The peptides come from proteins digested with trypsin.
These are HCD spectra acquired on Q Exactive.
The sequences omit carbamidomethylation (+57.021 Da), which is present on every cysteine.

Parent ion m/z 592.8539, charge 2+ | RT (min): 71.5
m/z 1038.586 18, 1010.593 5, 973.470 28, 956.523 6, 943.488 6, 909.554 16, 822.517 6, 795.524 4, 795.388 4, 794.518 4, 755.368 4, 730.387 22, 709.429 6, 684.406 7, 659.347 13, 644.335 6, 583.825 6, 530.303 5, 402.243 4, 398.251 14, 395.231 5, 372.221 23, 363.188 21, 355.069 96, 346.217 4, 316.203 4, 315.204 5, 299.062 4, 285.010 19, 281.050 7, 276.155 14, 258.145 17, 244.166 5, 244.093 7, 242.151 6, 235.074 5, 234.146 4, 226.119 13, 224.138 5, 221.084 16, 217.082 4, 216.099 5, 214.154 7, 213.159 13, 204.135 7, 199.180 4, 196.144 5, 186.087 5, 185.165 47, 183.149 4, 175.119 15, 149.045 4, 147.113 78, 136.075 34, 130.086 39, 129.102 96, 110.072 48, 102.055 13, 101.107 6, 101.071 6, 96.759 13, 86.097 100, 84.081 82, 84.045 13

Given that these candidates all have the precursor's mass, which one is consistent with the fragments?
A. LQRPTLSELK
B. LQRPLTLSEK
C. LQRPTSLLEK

B - LQRPLTLSEK. Count the b and y ions that match: 5 for A, 9 for B and 6 for C.

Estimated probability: 99%
Fragment assignments:
mz,ion
86.097,L/I immonium
129.102,y1-18
84.081,K-17 immonium
147.113,y1
130.086,y1-17
363.188,y3
1038.586,b9
258.145,y2-18
909.554,b8
398.251,b3
276.155,y2
102.055,E immonium
84.045,E-18 immonium
214.154,a2
822.517,b7
101.107,K immonium
101.071,Q immonium
709.429,b6
242.151,b2
1010.593,a9
224.138,b2-18
346.217,b6-18(2+)
Probably co-isolated: VINEAEQNLR, 2+, precursor 593.32. Ions: y1 175.119, b2 213.159, y3 402.243, y4 530.303, y5 659.347, y6 730.387, y8 973.470